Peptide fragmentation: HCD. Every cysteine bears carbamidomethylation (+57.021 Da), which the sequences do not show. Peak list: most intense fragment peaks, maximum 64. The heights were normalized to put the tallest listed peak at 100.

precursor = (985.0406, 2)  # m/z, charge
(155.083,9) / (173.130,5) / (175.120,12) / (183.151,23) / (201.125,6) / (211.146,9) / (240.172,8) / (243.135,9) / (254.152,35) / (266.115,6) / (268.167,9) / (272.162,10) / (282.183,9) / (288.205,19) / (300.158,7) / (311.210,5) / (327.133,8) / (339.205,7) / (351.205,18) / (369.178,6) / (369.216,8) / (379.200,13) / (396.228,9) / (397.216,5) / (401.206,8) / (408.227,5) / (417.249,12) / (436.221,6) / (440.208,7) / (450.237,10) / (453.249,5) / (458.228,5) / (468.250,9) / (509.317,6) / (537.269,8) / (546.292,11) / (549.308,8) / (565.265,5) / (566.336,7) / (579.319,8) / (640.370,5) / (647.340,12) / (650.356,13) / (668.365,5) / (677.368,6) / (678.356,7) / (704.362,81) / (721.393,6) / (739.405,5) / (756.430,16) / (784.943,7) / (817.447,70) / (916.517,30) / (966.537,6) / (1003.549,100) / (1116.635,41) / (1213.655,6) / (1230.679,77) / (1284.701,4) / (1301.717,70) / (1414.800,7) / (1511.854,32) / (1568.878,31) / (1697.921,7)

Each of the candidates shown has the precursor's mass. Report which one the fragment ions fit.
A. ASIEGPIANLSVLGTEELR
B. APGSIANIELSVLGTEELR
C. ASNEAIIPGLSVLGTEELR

A - ASIEGPIANLSVLGTEELR. The b and y ions that match come to 24 for A, 11 for B and 11 for C.

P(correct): 0.99
Annotated peaks:
y9 1003.55
y6 704.36
y11 1230.68
y7 817.45
y12 1301.72
y10 1116.64
b3-H2O 254.15
y14 1511.85
y15 1568.88
y8 916.52
PI-CO internal 183.15
y2 288.21
y14++ 756.43
b7-H2O 650.36
y3 417.25
y5 647.34
y1 175.12
y4 546.29
b3 272.16
IE internal 243.14
GP internal 155.08
PIA internal 282.18
GPI internal 268.17
PIAN internal 396.23
PI internal 211.15
b6-H2O 537.27
b4 401.21
IEG internal 300.16
y16 1697.92
GPIA internal 339.21
y13 1414.80
y15++ 784.94
b8-H2O 721.39
b10 966.54
y11-NH3 1213.66
SI internal 201.13
b7 668.37
a7 640.37
b5 458.23
b8 739.41
SI-CO internal 173.13